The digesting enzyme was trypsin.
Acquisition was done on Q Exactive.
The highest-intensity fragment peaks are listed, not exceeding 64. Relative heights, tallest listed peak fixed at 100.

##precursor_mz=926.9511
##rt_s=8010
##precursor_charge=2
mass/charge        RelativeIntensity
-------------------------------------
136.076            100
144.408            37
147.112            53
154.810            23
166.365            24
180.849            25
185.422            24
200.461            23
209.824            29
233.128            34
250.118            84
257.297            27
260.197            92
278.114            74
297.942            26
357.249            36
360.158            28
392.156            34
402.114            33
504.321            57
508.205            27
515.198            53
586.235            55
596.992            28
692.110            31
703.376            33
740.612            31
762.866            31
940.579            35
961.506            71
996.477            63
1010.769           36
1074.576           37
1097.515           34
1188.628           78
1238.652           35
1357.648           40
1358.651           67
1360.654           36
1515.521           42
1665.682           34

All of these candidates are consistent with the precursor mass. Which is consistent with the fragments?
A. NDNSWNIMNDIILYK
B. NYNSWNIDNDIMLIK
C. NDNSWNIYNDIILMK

B, namely NYNSWNIDNDIMLIK.

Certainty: 99%
Fragment annotation:
147.112: y1
260.197: y2
504.321: y4
961.506: y8
1074.576: y9
1188.628: y10
278.114: b2
392.156: b3
250.118: a2
360.158: internal-DIM
136.076: imm Y